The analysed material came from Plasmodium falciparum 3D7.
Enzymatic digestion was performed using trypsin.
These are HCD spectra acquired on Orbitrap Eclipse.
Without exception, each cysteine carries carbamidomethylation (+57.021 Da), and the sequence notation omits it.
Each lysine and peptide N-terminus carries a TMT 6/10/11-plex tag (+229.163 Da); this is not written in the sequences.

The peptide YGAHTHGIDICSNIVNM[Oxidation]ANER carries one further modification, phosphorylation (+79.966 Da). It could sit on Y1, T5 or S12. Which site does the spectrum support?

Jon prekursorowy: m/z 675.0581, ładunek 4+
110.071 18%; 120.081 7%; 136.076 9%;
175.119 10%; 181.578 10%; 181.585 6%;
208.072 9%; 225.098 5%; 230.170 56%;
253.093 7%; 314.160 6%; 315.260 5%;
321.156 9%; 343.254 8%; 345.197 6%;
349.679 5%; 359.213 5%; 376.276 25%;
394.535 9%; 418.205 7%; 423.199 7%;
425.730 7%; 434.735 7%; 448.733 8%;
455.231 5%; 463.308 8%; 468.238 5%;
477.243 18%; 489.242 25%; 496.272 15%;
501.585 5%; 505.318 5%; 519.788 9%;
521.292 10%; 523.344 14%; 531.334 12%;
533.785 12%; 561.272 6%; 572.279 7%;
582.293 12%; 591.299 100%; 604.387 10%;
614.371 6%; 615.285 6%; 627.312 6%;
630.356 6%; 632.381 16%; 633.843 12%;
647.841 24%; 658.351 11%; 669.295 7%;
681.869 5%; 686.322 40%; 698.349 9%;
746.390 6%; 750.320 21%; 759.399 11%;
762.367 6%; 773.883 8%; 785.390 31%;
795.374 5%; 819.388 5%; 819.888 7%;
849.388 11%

S12 fits b(7)++ at 477.243, b(9)++ at 591.299 and b(10)++ at 647.841; the alternative, T5, fails to. Fits S12, not Y1: b(7)++ at 477.243, b(9)++ at 591.299 and b(10)++ at 647.841. S12 carries the modification: YGAHTHGIDICS[Phospho]NIVNM[Oxidation]ANER.

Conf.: 99%
Marked peaks:
ion	m/z
y(1) +R	175.119
y(3) +NE	418.205
y(4) +A	489.242
y(6) +NM[Oxidation]	750.320
y(7) +V	849.388
b(3) +YGA	521.292
b(4) +H	658.351
b(5) +T	759.399
b(6)++ +H	448.733
b(7)++ +G	477.243
b(8)++ +I	533.785
b(9)++ +D	591.299
b(9)+++	394.535
b(10)++ +I	647.841
y(5)-CH4SO	572.279
y(6)-CH4SO	686.322
y(7)-CH4SO	785.390
b(7)-H2O++	468.238
b(9)-H2O++	582.293
b(12)-H3PO4++	762.367
b(13)-H3PO4++	819.388
a(4)	630.356
internal HGID	423.199
Imm-H	110.071
Imm-Y	136.076
tag ion	230.170
b(13)-H3PO4++ M+1	819.888